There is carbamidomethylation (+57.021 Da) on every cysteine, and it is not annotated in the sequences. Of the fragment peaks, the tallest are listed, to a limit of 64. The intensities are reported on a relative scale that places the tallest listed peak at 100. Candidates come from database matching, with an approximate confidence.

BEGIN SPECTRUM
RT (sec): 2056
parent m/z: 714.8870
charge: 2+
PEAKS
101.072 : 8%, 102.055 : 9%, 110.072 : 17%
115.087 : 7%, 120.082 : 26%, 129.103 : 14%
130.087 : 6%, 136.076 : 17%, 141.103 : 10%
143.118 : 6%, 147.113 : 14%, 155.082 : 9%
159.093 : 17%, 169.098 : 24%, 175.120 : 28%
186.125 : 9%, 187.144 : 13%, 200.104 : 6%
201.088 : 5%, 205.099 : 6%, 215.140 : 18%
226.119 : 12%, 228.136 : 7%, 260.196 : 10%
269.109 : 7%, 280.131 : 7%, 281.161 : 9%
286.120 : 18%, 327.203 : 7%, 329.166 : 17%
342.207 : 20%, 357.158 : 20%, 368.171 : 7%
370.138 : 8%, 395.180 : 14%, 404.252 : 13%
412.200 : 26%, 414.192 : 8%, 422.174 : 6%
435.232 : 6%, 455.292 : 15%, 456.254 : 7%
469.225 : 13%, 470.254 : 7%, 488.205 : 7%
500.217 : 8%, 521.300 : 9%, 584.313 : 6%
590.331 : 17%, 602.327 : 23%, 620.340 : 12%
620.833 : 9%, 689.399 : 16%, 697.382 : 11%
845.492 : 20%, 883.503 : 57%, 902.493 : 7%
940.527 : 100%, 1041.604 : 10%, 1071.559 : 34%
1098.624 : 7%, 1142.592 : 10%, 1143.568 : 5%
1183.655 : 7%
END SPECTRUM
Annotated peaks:
147.113: y1
260.196: y2
404.252: y4
590.331: y5
689.399: y6
845.492: y7
1041.604: y9
521.300: y9^2+
1098.624: y10
129.103: y1-H2O
130.087: y1-NH3
370.138: b4-H2O
102.055: a1
159.093: immonium W
Sequences that fit:
1. ESNGPVK(fo)VWGSIK	good
Elemental formula: C64H101N17O20
Share of listed intensity explained: 19%
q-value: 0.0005
From protein: Superoxide dismutase [Cu-Zn] (SOD1, P00441)
Protein positions: 25-37
Protein's organism: Homo sapiens
Neutral mass: 1427.759 Da
Order not shown by the fragments: E1-N3, P5-V6, G10-S11

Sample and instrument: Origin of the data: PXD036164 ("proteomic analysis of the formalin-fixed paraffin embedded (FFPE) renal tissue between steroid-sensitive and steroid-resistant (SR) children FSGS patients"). The material is from Homo sapiens. Recorded for this sample: material: kidney biopsy, formalin-fixed paraffin-embedded; clinical group: focal segmental glomerulosclerosis (children). The digesting enzyme was trypsin. Instrument = Q Exactive HF; fragmentation = HCD.